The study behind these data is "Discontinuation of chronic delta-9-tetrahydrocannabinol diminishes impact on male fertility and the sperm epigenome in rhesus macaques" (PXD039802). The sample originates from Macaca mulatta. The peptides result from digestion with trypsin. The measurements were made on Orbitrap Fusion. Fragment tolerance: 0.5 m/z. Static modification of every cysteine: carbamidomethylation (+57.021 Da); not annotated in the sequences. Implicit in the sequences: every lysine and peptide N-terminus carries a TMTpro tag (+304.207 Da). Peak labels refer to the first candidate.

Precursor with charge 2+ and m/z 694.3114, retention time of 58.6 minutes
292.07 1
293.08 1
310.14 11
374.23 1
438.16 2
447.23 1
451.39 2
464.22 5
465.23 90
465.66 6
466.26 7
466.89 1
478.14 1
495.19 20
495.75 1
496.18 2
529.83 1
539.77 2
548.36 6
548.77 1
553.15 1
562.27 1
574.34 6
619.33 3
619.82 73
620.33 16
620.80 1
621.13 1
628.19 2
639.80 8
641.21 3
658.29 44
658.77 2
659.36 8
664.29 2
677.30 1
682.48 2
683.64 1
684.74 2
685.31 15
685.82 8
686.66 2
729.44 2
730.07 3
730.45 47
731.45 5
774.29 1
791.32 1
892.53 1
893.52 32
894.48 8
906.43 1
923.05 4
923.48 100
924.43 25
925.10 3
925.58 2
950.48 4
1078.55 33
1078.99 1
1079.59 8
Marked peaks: 310.14 is y2 +CM; 495.19 is y4 +GQ; 658.29 is y5 +Y; 729.44 is y6 +A; 923.48 is y8 +PP; 465.23 is b1 +C; 659.36 is b3 +PP; 730.45 is b4 +A; 893.52 is b5 +Y; 950.48 is b6 +G; 1078.55 is b7 +Q; 641.21 is y5-17; 685.31 is parent-18^2; 731.45 is b4 isotope; 894.48 is b5 isotope; 924.43 is y8 isotope
ID: CPPAYGQCM
Est. probability: 99%
PTMs: only the fixed ones
Monoisotopic mass: 1386.6055 Da
Mass error: +2.0 ppm